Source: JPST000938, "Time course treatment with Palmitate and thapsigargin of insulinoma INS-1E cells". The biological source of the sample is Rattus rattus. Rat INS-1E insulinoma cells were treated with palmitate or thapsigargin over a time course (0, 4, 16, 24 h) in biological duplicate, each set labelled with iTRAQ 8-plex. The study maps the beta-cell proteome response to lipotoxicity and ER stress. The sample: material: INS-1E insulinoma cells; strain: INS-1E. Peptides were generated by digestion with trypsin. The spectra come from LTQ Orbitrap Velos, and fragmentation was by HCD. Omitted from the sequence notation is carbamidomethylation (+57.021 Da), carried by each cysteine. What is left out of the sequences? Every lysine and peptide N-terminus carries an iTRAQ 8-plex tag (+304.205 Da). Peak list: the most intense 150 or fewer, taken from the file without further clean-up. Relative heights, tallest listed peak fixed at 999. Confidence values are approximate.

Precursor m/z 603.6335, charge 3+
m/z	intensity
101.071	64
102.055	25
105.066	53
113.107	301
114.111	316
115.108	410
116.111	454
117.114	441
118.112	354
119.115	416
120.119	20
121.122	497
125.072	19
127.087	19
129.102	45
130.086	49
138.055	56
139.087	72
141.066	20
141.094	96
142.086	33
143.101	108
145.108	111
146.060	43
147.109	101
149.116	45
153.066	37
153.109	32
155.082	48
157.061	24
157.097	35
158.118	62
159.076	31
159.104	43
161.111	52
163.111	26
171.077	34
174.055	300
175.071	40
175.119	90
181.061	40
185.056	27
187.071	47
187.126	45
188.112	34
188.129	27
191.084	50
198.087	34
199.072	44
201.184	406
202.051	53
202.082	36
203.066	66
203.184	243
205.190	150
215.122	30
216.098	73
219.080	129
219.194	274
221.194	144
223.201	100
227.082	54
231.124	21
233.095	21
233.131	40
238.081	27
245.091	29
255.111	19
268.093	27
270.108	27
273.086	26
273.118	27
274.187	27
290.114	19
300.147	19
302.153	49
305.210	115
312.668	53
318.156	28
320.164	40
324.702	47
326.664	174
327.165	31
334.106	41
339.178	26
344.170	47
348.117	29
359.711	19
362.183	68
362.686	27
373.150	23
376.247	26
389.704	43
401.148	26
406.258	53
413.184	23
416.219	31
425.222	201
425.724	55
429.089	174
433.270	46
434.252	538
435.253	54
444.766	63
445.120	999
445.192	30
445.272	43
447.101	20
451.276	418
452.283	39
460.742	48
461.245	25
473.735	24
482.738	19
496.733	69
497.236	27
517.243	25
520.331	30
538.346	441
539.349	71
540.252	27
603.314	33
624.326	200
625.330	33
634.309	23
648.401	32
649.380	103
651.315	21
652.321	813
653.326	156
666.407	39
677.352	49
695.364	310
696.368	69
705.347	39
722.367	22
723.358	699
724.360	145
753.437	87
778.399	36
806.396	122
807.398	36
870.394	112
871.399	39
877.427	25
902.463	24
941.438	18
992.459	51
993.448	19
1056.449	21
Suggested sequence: EW(diox)AM(ox)ADSQSK [0.90]
Elemental formula: C62[13C]14H121N19[15N]2O27S | Calculated monoisotopic mass: 1807.8872 Da | Precursor mass error: -4.7 ppm | Order taken from the database: S9-K10
Ions assigned:
538.346 y2
666.407 y3
753.437 y4
434.252 b1
652.321 b2
723.358 b3
870.394 b4
941.438 b5
1056.449 b6
520.331 y2-H2O
648.401 y3-H2O
649.380 y3-NH3
324.702 y3-H2O++
634.309 b2-H2O
705.347 b3-H2O
806.396 b4-CH4SO
877.427 b5-CH4SO
992.459 b6-CH4SO
406.258 a1
624.326 a2
695.364 a3
290.114 internal-AM(ox)A
334.106 internal-M(ox)AD
101.071 Imm-Q
102.055 Imm-E
305.210 whole tag
113.107 reporter ion
114.111 reporter ion
115.108 reporter ion
116.111 reporter ion
117.114 reporter ion
118.112 reporter ion
119.115 reporter ion
120.119 reporter ion
121.122 reporter ion
435.253 b1 13C
539.349 y2 13C
625.330 a2 13C
653.326 b2 13C
696.368 a3 13C
724.360 b3 13C
807.398 b4-CH4SO 13C
871.399 b4 13C
993.448 b6-CH4SO 13C